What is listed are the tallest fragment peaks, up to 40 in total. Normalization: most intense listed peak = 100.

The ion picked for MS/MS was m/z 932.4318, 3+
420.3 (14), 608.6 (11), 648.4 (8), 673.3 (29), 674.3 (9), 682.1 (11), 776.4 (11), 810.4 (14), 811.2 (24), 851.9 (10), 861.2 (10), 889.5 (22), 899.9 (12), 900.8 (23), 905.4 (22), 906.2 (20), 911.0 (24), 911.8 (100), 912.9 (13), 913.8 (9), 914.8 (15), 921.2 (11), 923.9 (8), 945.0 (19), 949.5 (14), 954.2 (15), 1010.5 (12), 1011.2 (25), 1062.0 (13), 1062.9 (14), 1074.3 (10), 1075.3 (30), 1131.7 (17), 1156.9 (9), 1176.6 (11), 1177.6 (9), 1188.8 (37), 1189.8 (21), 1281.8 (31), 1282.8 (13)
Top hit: TREGNDLYHEM[Oxidation]QETSVIQLDGESK (confidence 0.90)
Modified residues: oxidation on M11; Calculated monoisotopic mass: 2794.2716 Da; Precursor error: +0.7 ppm; Share of listed intensity explained: 39%; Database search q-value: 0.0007; Protein match: ATP synthase subunit beta (LEL_05987, A0A168GC89); Neutral mass: 2794.274 Da
Matched peaks: 420.3 y(4), 648.4 y(6), 673.3 b(6), 674.3 b(6) 13C, 776.4 y(7), 810.4 b(13)(2+), 851.9 b(14)-H2O(2+), 889.5 y(8), 923.9 y(16)(2+), 945.0 b(16)-H2O(2+), 949.5 b(8), 954.2 b(16)(2+), 1010.5 b(17)(2+), 1062.0 y(18)(2+), 1176.6 y(11), 1177.6 y(11) 13C, 1188.8 b(20)(2+), 1281.8 b(22)(2+)

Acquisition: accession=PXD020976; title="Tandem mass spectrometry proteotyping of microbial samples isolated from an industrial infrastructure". Microbial isolates from water of two industrial radionuclide storage pools were cultured and identified by tandem mass spectrometry proteotyping (phylopeptidomics). Each isolate proteome was analysed to determine its taxonomy, with no experimental comparison between conditions. The protease used was trypsin. Recorded on LTQ Orbitrap. The fragment scans are low resolution (about ±0.5 m/z).